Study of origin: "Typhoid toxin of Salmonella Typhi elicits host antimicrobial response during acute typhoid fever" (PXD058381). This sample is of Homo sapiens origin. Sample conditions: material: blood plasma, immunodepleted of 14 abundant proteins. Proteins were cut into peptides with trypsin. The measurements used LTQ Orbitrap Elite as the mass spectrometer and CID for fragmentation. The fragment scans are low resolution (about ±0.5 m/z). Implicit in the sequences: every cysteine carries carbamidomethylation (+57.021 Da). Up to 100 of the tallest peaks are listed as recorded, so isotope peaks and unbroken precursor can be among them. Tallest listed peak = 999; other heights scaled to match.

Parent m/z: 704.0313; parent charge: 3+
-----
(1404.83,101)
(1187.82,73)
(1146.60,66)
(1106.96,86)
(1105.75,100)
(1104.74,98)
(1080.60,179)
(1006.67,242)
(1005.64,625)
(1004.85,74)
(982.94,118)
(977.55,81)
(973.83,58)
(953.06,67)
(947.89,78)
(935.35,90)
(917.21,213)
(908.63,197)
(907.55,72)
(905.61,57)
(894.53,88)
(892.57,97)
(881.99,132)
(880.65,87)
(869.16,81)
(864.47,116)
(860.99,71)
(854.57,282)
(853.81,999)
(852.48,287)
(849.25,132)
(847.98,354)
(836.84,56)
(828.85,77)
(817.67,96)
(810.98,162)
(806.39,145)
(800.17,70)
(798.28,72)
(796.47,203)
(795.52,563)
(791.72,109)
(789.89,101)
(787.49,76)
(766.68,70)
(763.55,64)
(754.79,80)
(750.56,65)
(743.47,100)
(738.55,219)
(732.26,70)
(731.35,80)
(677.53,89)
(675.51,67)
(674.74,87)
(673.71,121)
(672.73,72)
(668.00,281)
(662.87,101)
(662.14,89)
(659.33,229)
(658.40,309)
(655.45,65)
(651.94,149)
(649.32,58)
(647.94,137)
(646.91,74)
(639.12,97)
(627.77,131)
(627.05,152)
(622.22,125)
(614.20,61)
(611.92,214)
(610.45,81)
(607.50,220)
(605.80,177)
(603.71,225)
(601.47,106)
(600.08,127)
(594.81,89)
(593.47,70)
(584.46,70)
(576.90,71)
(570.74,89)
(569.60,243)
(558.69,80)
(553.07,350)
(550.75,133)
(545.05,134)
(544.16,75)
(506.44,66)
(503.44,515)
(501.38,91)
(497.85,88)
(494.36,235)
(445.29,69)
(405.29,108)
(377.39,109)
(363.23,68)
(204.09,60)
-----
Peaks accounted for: y4 494.36, y5 +I 607.50, y6 +M 738.55, y7 +G 795.52, y8 +L 908.63, y9 +P 1005.64, y9²⁺ 503.44, y15²⁺ 853.81, y16²⁺ +Y 935.35, b3 +KIY 405.29, b7 817.67, b8 +C 977.55, b9 +Q 1105.75, b9²⁺ 553.07, b11²⁺ +PL 658.40, b15²⁺ 852.48, b13-H2O²⁺ 743.47, b14-H2O²⁺ 800.17, a3 377.39, y7 iso1 796.47, y9 iso1 1006.67
Top candidate: KIYPTVN[+0.9840]CQPLGMISLM[+15.9949]K
Probability: 90%
Runners-up: KIYPTVNCQ[+0.9840]PLGMISLM[+15.9949]K (5%)
The site of the modification is ambiguous.
Mods: deamidation on N7 and oxidation on M17
Monoisotopic mass: 2109.0672 Da
Mass error: +2.3 ppm
From protein: Kininogen-1 (KNG1, P01042)
Position in protein: 363-380
Taxon: Homo sapiens
Stretches of unproven order: K1-I2, P4-N7, L16-K18